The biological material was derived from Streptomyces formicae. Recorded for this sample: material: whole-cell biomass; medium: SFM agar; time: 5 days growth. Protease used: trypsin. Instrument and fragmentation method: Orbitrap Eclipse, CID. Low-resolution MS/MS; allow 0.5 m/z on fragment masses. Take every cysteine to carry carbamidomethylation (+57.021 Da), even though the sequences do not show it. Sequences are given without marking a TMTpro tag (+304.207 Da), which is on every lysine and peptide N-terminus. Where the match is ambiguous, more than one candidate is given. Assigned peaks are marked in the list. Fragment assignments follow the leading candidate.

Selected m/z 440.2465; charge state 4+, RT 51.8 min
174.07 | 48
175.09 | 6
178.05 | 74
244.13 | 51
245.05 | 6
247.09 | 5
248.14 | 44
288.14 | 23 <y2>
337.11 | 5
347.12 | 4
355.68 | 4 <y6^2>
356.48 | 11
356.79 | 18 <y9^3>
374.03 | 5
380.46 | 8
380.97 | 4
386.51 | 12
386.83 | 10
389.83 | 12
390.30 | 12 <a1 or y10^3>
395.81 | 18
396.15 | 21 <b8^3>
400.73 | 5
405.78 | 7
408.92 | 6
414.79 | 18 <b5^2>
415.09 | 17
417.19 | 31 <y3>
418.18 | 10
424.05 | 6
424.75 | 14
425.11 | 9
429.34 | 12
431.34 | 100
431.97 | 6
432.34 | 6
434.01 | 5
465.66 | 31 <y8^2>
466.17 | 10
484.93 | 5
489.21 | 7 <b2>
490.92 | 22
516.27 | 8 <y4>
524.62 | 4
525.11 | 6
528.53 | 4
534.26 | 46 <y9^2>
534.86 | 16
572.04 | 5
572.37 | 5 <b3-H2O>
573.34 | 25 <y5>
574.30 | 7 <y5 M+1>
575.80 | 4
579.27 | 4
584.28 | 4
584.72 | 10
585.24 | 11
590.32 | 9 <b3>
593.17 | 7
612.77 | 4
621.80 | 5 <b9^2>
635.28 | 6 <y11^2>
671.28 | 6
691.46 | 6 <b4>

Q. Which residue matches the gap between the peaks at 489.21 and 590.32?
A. Between the peaks lies a gap of 101.11, matching threonine (T), for which the residue mass is 101.05.

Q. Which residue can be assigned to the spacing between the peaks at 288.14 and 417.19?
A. Spacing 129.05 -> glutamate (E), residue mass 129.04.

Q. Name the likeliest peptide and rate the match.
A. LATTHGYHGVELR, 99%